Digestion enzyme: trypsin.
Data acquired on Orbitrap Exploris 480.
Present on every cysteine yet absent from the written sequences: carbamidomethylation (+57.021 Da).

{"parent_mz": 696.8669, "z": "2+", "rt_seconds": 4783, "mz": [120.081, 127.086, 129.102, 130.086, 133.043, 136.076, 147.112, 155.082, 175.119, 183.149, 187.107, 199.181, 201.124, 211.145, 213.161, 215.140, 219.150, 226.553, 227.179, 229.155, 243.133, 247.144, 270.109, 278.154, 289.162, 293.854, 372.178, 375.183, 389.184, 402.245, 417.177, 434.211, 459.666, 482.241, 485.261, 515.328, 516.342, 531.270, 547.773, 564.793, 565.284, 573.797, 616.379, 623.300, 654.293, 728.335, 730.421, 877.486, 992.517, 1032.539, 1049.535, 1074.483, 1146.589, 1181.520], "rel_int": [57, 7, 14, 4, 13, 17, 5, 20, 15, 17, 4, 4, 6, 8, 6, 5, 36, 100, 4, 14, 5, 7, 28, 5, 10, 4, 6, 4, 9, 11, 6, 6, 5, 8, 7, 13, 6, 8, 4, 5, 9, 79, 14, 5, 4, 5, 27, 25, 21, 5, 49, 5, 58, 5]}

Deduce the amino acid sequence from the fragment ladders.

At charge 2+, a precursor m/z of 696.8669 gives a neutral mass of 1391.719 Da.

The y ladder begins at 19.018 (water plus a proton) and is read from the C-terminus:
y1 175.119: +156.101 = R
y2 289.162: +114.043 = N
y3 402.245: +113.083 = L/I
y4 515.328: +113.083 = L/I
y5 616.379: +101.051 = T
y6 730.421: +114.042 = N
y7 877.486: +147.065 = F
y8 992.517: +115.031 = D
y9 1049.535: +57.018 = G
y10 1146.589: +97.054 = P
Last y -> MH+ (whole peptide): 246.14 = a gap consistent with F + V

Together the steps give {246.14}PGDFNTLLNR, with each open stretch written as its mass. Each L may be isoleucine.

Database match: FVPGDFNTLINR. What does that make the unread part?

FV accounts for the 246.14 gap (calc. 246.137).
The peptide's calculated mass is 1391.720 Da.

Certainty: 0.99
Annotation: 175.119 -> y(1), 289.162 -> y(2), 402.245 -> y(3), 515.328 -> y(4), 616.379 -> y(5), 730.421 -> y(6), 877.486 -> y(7), 992.517 -> y(8), 1049.535 -> y(9), 1146.589 -> y(10), 573.797 -> y(10)++, 247.144 -> b(2), 564.793 -> y(10)-H2O++, 565.284 -> y(10)-NH3++, 219.150 -> a(2), 127.086 -> internal PG-CO, 155.082 -> internal PG, 215.140 -> internal TL, 270.109 -> internal PGD, 417.177 -> internal PGDF, 120.081 -> immonium F